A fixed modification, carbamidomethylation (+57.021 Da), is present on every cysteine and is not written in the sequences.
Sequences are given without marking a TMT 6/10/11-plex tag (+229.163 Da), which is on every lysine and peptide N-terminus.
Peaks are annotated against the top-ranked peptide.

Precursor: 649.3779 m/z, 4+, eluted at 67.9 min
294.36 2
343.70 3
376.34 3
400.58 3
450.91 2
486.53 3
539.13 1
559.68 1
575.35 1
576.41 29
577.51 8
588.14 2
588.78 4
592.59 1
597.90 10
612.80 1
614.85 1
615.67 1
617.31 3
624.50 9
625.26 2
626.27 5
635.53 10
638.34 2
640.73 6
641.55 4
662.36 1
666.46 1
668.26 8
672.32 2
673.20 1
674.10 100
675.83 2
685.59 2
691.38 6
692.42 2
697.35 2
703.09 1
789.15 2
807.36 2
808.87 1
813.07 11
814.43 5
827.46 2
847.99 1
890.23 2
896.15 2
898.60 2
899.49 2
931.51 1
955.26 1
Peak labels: -
Sequence: unassigned

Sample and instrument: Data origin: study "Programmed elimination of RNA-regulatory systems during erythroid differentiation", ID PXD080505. The study's record names Homo sapiens and Mus musculus. The sample: material: sorted blood reticulocytes; method: TMT multiplexed, SPS-MS3 with FAIMS; fraction: BPRP fraction 08. The proteins had been digested by trypsin. The spectra were recorded with CID fragmentation. Low-resolution MS/MS; allow 0.5 m/z on fragment masses.